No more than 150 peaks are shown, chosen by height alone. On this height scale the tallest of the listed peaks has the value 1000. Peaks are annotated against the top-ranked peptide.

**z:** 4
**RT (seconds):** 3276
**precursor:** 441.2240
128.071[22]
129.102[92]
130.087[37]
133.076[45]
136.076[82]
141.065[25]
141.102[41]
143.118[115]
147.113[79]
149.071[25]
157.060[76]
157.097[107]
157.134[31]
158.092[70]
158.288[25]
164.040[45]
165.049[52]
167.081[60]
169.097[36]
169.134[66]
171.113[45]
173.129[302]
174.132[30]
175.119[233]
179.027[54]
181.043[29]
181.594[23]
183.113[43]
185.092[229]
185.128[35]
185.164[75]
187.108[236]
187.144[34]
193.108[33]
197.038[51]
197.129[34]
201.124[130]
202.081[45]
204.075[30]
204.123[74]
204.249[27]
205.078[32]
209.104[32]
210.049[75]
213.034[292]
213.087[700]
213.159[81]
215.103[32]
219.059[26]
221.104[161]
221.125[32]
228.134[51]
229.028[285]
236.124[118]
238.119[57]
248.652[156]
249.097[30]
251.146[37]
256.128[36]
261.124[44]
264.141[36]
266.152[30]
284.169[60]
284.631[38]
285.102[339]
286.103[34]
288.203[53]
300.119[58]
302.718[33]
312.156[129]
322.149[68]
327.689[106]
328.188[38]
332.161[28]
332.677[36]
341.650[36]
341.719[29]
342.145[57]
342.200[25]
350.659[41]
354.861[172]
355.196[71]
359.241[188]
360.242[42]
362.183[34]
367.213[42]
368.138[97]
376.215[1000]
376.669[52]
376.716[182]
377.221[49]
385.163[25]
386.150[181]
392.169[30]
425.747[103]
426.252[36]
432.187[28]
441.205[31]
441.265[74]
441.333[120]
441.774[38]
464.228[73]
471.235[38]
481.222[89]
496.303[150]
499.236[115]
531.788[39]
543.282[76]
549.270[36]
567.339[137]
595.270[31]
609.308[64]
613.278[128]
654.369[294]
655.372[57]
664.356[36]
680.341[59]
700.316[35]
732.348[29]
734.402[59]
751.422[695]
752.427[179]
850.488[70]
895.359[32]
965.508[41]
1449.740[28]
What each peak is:
175.119 → y1
288.203 → y2
359.241 → y3
496.303 → y4
248.652 → y4++
567.339 → y5
284.169 → y5++
654.369 → y6
327.689 → y6++
751.422 → y7
376.215 → y7++
251.146 → y7+++
850.488 → y8
425.747 → y8++
965.508 → y9
531.788 → y10++
354.861 → y10+++
285.102 → b2
386.150 → b3
499.236 → b4
613.278 → b5
700.316 → b6
350.659 → b6++
158.092 → y1-NH3
734.402 → y7-NH3
367.213 → y7-H2O++
221.104 → b2-CH4SO
322.149 → b3-CH4SO
368.138 → b3-H2O
481.222 → b4-H2O
595.270 → b5-H2O
341.650 → b6-H2O++
342.145 → b6-NH3++
895.359 → b8-NH3
157.097 → int(SP-CO)
157.134 → int(AI-CO)
167.081 → int(SP-H2O)
169.134 → int(VP-CO)
185.092 → int(SP)
185.128 → int(AI)
187.108 → int(DV-CO)
197.129 → int(VP)
202.081 → int(NS)
209.104 → int(AH)
213.087 → int(PD)
215.103 → int(DV)
228.134 → int(IN)
238.119 → int(PSA-H2O)
256.128 → int(PSA)
300.119 → int(SPD)
312.156 → int(PDV)
355.196 → int(VPSA)
464.228 → int(PSAHA)
286.103 → b2 iso1
328.188 → y6++ iso1
360.242 → y3 iso1
376.716 → y7++ iso1
377.221 → y7++ iso2
426.252 → y8++ iso1
655.372 → y6 iso1
752.427 → y7 iso1
Likeliest peptide: M(+15.99)HTINSPDVPSAHAIR
Confidence in the match: 99%
Formula: C74H120N24O24S | Calculated monoisotopic mass: 1760.8628 Da | Error: +2.3 ppm | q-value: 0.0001 | Protein: Probable galaptin lec-8 (lec-8, Q09610) | Protein positions: 1-16 | Organism: Caenorhabditis elegans

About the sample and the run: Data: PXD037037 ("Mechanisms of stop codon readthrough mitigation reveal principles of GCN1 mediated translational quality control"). The study covers Caenorhabditis elegans and Homo sapiens. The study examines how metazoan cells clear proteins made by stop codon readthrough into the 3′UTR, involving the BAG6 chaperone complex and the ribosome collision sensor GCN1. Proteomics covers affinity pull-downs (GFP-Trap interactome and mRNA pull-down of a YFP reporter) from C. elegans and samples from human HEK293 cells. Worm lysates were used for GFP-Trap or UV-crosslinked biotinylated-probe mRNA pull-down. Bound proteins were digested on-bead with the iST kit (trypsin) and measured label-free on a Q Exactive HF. Digestion: trypsin. Instrument: Q Exactive HF (fragmentation by HCD).